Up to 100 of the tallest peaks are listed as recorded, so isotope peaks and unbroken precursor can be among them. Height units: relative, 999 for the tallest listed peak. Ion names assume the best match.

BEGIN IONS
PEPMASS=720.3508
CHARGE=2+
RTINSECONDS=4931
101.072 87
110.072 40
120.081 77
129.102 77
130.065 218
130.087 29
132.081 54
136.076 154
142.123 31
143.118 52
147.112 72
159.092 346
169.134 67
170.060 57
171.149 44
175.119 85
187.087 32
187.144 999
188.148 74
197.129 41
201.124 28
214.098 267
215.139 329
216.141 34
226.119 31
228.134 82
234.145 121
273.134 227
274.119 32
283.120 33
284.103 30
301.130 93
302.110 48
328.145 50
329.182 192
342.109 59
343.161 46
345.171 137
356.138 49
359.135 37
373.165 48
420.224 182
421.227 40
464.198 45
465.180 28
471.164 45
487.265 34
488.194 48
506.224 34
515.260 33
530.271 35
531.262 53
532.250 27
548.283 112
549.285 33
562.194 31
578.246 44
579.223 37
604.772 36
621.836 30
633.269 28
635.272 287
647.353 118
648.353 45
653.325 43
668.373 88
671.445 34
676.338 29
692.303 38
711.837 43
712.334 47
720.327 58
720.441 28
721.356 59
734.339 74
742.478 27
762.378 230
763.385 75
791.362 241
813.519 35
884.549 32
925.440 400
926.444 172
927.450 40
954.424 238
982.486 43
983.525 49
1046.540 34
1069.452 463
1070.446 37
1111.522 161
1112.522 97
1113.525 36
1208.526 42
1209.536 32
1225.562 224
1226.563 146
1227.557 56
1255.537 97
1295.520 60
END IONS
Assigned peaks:
* 147.11 = y1 +K
* 234.15 = y2 +S
* 420.22 = y3 +W
* 548.28 = y4 +Q
* 647.35 = y5 +V
* 762.38 = y6 +D
* 925.44 = y7 +Y
* 1111.52 = y8 +W
* 1225.56 = y9 +N
* 215.14 = b2 +TL
* 329.18 = b3 +N
* 515.26 = b4 +W
* 129.10 = y1-H2O
* 130.09 = y1-NH3
* 530.27 = y4-H2O
* 531.26 = y4-NH3
* 1208.53 = y9-NH3
* 604.77 = y9-NH3++
* 197.13 = b2-H2O
* 187.14 = a2
* 487.27 = a4
* 711.84 = precursor-NH3++
* 228.13 = int(LN)
* 273.13 = int(NW-CO)
* 274.12 = int(WS)
* 301.13 = int(NW)
* 343.16 = int(DVQ)
* 465.18 = int(WYD)
* 506.22 = int(YDVQ)
* 579.22 = int(NWYD)
* 101.07 = immonium Q
* 136.08 = immonium Y
* 159.09 = immonium W
* 188.15 = a2 isotope
* 216.14 = b2 isotope
* 421.23 = y3 isotope
* 549.29 = y4 isotope
* 648.35 = y5 isotope
* 712.33 = precursor-NH3++ isotope
* 763.39 = y6 isotope
* 926.44 = y7 isotope
* 927.45 = y7 2nd isotope
* 1112.52 = y8 isotope
* 1113.53 = y8 2nd isotope
* 1209.54 = y9-NH3 isotope
* 1226.56 = y9 isotope
* 1227.56 = y9 2nd isotope
First choice: TLNWYDVQWSK (confidence 99%)
PTMs: none
Calculated monoisotopic mass: 1438.6881 Da
Precursor mass error: -0.7 ppm
Explained intensity: 59%
Cleavages seen: 9 of 10
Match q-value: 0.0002

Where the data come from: The sample analysed here came from Methylocystis hydrogenophila. Sample conditions: strain: SC2; material: cells. Peptides were generated by digestion with trypsin. Instrument of acquisition: Q Exactive.